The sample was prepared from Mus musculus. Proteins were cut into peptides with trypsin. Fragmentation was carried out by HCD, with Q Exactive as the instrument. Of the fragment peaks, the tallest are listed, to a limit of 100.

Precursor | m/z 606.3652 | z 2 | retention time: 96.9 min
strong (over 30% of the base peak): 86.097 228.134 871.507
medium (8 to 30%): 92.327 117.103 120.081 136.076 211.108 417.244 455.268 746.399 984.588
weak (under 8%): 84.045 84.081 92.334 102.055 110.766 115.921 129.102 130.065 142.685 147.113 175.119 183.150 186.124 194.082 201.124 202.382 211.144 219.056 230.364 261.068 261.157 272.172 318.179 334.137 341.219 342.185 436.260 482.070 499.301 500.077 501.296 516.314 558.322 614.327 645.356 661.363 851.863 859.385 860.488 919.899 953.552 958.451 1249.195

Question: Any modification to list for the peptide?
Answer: No, none to report.

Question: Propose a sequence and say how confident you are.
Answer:
* VQIPIMLVGNK (0.99)

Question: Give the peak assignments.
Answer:
84.045	immonium Q-NH3
84.081	immonium K-NH3
86.097	immonium L/I
129.102	y(1)-H2O
147.113	y(1)
183.150	int(IP-CO)
211.108	b(2)-NH3
211.144	int(IP)
228.134	b(2)
261.157	y(2)
318.179	y(3)
341.219	b(3)
342.185	int(PIM)
417.244	y(4)
436.260	y(8)^2
455.268	int(IPIM)
661.363	y(6)
871.507	y(8)
984.588	y(9)